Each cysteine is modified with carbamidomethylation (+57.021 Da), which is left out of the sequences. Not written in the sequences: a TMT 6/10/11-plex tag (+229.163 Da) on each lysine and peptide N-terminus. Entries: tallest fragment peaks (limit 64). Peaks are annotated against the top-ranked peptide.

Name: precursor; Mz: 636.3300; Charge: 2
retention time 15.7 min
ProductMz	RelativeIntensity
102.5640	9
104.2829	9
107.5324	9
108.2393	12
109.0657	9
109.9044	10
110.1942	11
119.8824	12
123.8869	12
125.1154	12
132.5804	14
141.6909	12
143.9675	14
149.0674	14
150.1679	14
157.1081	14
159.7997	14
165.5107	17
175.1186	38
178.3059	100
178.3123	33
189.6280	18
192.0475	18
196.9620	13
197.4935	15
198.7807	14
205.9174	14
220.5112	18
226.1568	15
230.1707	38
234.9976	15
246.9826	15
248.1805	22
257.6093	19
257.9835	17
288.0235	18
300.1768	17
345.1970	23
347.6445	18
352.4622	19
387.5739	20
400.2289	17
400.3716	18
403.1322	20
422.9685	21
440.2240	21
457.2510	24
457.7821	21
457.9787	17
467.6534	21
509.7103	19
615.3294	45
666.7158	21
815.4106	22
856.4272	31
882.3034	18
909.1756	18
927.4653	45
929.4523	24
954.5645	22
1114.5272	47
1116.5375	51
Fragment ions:
927.47 y10
615.33 b4
230.17 tag ion
175.12 y1
856.43 y9
929.45 b8
457.25 y5
345.20 b1
815.41 b6
440.22 y5-NH3
400.23 y4
157.11 y1-H2O
Candidate: DAAQAEGGPAR [confident, 99%]
PTMs: only the fixed ones
Formula: C49[13C]4H87N16[15N]O19
Monoisotopic mass: 1270.6469 Da
Precursor mass error: -1.1 ppm
Matched intensity: 26%
Order taken from the database: A3-Q4, A5-E6, P9-A10

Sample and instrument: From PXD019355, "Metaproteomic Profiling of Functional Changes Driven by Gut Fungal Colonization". Source organism: Mus musculus. Sample details: material: jejunal tissue. The sample was digested using trypsin. Recorded with HCD fragmentation (instrument: Orbitrap Fusion Lumos).